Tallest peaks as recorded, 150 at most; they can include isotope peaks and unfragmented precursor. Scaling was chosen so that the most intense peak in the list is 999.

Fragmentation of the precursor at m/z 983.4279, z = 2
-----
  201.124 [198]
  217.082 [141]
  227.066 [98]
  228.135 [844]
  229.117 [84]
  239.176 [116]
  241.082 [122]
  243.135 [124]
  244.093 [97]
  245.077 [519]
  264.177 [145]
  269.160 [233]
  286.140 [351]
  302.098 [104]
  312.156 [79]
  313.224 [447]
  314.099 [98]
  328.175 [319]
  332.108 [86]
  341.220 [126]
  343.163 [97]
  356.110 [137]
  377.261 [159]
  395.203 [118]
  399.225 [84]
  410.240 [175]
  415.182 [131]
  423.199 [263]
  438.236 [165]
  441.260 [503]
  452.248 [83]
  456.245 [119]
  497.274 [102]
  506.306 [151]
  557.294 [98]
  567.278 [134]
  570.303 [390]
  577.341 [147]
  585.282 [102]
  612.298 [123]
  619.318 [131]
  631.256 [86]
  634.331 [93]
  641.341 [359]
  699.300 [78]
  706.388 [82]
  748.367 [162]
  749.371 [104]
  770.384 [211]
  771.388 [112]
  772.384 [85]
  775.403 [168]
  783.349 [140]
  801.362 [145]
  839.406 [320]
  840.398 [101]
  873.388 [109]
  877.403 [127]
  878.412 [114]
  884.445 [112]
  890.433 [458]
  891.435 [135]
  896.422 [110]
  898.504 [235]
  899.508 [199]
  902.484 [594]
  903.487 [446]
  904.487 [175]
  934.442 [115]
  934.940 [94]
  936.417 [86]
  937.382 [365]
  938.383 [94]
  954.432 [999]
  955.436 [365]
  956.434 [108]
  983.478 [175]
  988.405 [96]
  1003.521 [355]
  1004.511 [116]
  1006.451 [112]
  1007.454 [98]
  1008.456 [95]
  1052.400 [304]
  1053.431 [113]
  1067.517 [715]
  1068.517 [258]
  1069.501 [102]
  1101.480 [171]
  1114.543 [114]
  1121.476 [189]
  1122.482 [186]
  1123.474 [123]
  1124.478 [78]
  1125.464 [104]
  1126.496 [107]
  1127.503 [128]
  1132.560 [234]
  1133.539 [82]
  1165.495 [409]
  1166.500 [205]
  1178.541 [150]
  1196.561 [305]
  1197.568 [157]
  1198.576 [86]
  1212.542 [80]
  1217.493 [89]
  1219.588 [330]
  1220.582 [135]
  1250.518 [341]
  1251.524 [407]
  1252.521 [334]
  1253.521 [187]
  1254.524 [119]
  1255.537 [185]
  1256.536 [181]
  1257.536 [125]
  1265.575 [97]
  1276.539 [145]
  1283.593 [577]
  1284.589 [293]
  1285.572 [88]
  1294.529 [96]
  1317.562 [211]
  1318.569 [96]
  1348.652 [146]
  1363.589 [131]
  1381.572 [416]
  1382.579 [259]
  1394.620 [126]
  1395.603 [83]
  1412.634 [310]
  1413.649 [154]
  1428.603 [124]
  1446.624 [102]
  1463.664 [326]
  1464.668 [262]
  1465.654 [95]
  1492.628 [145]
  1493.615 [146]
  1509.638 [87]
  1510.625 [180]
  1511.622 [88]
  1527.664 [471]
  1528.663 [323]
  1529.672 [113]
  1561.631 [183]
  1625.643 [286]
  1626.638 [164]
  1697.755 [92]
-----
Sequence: GIGLDESELDS[Phospho]EAELM[Oxidation]R[Label:13C(6)]
Match probability: 0.99
Modifications: phosphorylation on S11, oxidation on M16 and a heavy SILAC label on R17
Monoisotopic mass: 1964.8381 Da
Share of listed intensity explained: 56%
Bond coverage: 13 of 16
Species: Homo sapiens
Fragment assignments:
m/z 954.432: y8-H3PO4
m/z 228.135: b3
m/z 1067.517: y9-H3PO4
m/z 1283.593: y11-H3PO4
m/z 245.077: internal-DE
m/z 441.260: y3
m/z 1527.664: y13-H3PO4
m/z 313.224: a4
m/z 1381.572: y11
m/z 1165.495: y9
m/z 570.303: y4
m/z 955.436: y8-H3PO4 M+1
m/z 937.382: y7
m/z 641.341: y5
m/z 286.140: internal-GLD
m/z 1528.663: y13-H3PO4 M+1
m/z 839.406: y7-H3PO4
m/z 328.175: y2
m/z 1412.634: y12-H3PO4
m/z 1196.561: y10-H3PO4
m/z 1052.400: y8
m/z 1284.589: y11-H3PO4 M+1
m/z 1625.643: y13
m/z 1382.579: y11 M+1
m/z 1068.517: y9-H3PO4 M+1
m/z 1317.562: y11-CH4SO
m/z 770.384: y6
m/z 1166.500: y9 M+1
m/z 201.124: internal-LD-CO
m/z 1561.631: y13-CH4SO
m/z 1510.625: y12
m/z 438.236: b5-H2O
m/z 1626.638: y13 M+1
m/z 377.261: y3-CH4SO
m/z 1197.568: y10-H3PO4 M+1
m/z 1413.649: y12-H3PO4 M+1
m/z 506.306: y4-CH4SO
m/z 577.341: y5-CH4SO
m/z 264.177: y2-CH4SO
m/z 1276.539: y10-H2O
m/z 801.362: b8
m/z 217.082: internal-ES
m/z 783.349: b8-H2O
m/z 567.278: b6-H2O
m/z 415.182: internal-GLDE
m/z 341.220: b4
m/z 243.135: internal-EL
m/z 456.245: b5
m/z 934.442: p-H3PO4++
m/z 1529.672: y13-H3PO4 M+2
m/z 771.388: y6 M+1
m/z 873.388: y7-CH4SO
m/z 956.434: y8-H3PO4 M+2
m/z 585.282: b6
m/z 314.099: internal-DES-H2O
m/z 227.066: internal-DE-H2O
m/z 557.294: a6
m/z 988.405: y8-CH4SO
m/z 1294.529: y10
m/z 1318.569: y11-CH4SO M+1
m/z 938.383: y7 M+1
m/z 934.940: p-H3PO4++ M+1
m/z 1697.755: y15-H3PO4
m/z 1511.622: y12 M+1
m/z 332.108: internal-DES
m/z 1198.576: y10-H3PO4 M+2
m/z 772.384: y6 M+2
m/z 229.117: internal-LD
m/z 399.225: internal-IGLD
m/z 706.388: y6-CH4SO

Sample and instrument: Source species: Homo sapiens. Sample conditions: strain: Jurkat (CD22BBz CAR clone) co-incubated with NALM6; material: cells; time: 15 min co-incubation; extract: phosphopeptides (TiO2 and Fe-NTA enrichment); fraction: high pH fraction 6. Proteolytic enzyme: trypsin. Spectra were recorded on Q Exactive HF-X using HCD fragmentation.